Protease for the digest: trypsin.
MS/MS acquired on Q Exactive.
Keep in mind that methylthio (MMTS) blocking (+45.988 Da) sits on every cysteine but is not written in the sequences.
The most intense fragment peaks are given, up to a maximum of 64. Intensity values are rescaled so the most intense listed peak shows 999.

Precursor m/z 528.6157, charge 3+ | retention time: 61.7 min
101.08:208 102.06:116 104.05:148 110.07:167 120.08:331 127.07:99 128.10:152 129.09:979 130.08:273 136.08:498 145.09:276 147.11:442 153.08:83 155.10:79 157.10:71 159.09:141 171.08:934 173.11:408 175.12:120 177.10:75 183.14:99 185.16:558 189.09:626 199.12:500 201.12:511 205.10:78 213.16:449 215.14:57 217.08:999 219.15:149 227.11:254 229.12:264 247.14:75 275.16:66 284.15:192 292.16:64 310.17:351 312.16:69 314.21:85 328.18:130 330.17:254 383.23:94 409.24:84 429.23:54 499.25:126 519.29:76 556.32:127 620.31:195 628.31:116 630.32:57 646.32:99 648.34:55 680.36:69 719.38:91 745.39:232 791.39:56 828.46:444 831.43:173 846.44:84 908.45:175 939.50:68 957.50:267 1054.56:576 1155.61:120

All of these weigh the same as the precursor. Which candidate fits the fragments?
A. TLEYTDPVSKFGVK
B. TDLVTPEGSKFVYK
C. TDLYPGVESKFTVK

Pick B, TDLVTPEGSKFVYK. Per candidate, the matched b and y ions number 1 for A, 10 for B and 2 for C.

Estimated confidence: almost certain, 99%
Ion assignments: b2 (217.08), a2 (189.09), y9 (1054.56), imm(Y) (136.08), y7 (828.46), y2 (310.17), imm(F) (120.08), y8 (957.50), b3 (330.17), y4 (556.32), internal PEGSK (499.25), y10 (1155.61), imm(E) (102.06), internal PEGSKF (646.32), internal LVT (314.21), y3 (409.24), b3-H2O (312.16), y8-H2O (939.50), b4 (429.23)